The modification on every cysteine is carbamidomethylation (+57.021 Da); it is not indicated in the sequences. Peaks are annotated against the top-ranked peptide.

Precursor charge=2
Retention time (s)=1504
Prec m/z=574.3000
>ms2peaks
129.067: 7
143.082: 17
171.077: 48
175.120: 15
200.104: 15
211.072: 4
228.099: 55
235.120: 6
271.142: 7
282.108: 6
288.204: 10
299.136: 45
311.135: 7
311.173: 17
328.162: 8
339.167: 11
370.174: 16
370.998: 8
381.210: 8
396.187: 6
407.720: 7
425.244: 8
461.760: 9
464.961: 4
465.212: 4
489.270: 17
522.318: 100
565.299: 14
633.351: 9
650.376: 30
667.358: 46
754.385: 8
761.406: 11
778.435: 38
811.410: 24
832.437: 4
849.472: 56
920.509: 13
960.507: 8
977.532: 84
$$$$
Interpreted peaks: int(GA) at 129.067; a1 at 143.082; b1 at 171.077; y1 at 175.120; a2 at 200.104; b2-NH3 at 211.072; b2 at 228.099; int(PH) at 235.120; a3 at 271.142; b3-NH3 at 282.108; y2 at 288.204; b3 at 299.136; int(AQQ) at 328.162; b4 at 370.174; y6-NH3++ at 381.210; y7++ at 425.244; y9++ at 489.270; y4 at 522.318; parent-H2O++ at 565.299; y5-NH3 at 633.351; y5 at 650.376; y6-NH3 at 761.406; y6 at 778.435; y7 at 849.472; y8 at 920.509; y9-NH3 at 960.507; y9 at 977.532
Putative peptide: (+42.01)-QGAAQQPHLR (probable)
Modified residues: acetylation on the N-terminus; Chemical formula: C48H78N18O15; Mass error: -3.4 ppm; Share of listed intensity explained: 81%; Cleavages seen: 8 of 9; Source protein: E3 ubiquitin-protein ligase RNF135 (RNF135, Q8IUD6); Protein positions: 64-73; Taxon: Homo sapiens; Neutral mass: 1146.585 Da

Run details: Sample: Homo sapiens. enzyme=trypsin. Fragmentation | HCD.